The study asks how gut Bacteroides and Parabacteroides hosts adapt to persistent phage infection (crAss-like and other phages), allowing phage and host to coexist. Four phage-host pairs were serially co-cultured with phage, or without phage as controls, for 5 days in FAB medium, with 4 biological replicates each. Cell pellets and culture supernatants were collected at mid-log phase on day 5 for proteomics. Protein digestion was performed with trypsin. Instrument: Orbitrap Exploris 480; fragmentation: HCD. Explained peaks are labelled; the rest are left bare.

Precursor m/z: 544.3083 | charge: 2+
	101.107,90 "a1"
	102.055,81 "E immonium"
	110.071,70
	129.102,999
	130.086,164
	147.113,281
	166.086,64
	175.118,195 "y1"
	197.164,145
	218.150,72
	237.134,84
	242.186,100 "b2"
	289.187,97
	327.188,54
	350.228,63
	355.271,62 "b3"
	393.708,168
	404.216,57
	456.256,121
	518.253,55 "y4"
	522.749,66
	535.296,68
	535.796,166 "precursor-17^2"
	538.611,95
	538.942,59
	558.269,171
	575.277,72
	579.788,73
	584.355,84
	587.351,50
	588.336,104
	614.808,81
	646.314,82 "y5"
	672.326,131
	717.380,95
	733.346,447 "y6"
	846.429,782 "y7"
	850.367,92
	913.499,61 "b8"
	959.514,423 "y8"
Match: KLLSQEVDR
Posterior probability: 99%
Alternatives: none in contention
Modified residues: none | Molecular formula: C46H82N14O16 | Error: -1.2 ppm | Share of listed intensity explained: 41% | Backbone bonds with an ion: 6 of 8 | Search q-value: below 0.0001 | Observed mass: 1086.602 Da | Order taken from the database: E6-D8
Likely co-fragmented peptide: ARLDKSDEEAINAAK [z=3] - y1 147.113, y2 218.150, y3 289.187, b4 456.256, b5 584.355, y6 587.351